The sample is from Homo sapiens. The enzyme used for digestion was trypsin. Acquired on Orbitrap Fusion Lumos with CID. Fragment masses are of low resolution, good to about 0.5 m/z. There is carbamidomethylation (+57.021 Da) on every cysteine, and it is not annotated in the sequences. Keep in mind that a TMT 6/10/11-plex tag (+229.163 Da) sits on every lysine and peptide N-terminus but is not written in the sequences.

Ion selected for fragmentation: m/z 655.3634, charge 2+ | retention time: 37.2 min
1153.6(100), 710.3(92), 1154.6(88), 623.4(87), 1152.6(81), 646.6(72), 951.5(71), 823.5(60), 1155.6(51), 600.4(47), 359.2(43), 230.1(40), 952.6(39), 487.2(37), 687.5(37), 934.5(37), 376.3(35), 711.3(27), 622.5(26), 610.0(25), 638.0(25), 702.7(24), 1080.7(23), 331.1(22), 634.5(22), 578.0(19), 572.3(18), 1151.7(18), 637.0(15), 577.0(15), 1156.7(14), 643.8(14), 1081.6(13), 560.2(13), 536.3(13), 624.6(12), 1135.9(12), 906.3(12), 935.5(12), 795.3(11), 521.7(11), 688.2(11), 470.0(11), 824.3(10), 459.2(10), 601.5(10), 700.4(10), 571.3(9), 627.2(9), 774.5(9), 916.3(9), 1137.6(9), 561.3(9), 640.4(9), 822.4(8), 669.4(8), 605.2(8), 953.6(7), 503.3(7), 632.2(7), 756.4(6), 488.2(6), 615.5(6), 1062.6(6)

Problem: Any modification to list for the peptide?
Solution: No, none to report.

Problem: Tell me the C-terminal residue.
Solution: K (lysine).

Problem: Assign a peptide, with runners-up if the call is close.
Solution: EQLSSCK
Match confidence: very strong, 99%

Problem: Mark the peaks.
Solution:
- b1, 359.2
- y1, 376.3
- a2, 459.2
- b2, 487.2
- b2 M+1, 488.2
- y2, 536.3
- a3, 572.3
- b3, 600.4
- b3 M+1, 601.5
- y3-H2O, 605.2
- y3, 623.4
- y3 M+1, 624.6
- p-H2O^2, 646.6
- b4-H2O, 669.4
- b4, 687.5
- y4, 710.3
- y4 M+1, 711.3
- b5-H2O, 756.4
- b5, 774.5
- y5, 823.5
- y5 M+1, 824.3
- b6, 934.5
- b6 M+1, 935.5
- y6, 951.5
- y6 M+1, 952.6